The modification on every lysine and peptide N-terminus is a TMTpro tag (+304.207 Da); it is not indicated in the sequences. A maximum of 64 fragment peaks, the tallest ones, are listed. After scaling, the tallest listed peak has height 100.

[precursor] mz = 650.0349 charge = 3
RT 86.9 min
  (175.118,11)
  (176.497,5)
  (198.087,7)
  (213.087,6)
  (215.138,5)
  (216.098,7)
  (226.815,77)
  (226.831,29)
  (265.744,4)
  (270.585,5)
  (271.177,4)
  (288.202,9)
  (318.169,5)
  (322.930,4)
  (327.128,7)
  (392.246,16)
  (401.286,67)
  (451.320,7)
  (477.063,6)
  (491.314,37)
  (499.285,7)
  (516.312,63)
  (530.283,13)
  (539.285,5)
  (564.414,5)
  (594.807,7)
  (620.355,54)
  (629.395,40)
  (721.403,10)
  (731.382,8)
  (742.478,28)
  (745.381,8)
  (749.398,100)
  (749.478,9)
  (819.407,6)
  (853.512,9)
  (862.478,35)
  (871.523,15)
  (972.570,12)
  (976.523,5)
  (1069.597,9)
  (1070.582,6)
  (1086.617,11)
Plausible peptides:
1. SVEELNTELLN[Deamidated]LLR 0.99
Modified residues: deamidation on N11
Monoisotopic mass: 1947.0849 Da
Intensity explained: 71%
Neutral mass: 1947.083 Da
Order not fixed by the main ion series: none
Assigned peaks: y1 175.118, y2 288.202, y3 401.286, y4 516.312, y5 629.395, y6 742.478, y7 871.523, y8 972.570, y9 1086.617, b1 392.246, b2 491.314, b3 620.355, b4 749.398, b5 862.478, b6 976.523, y2-17 271.177, y4-17 499.285, y7-18 853.512, b4-18 731.382, a4 721.403, internal NT-18 198.087, internal NT 216.098

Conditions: The digest was prepared with trypsin. Mass spectrometer used: Orbitrap Fusion Lumos.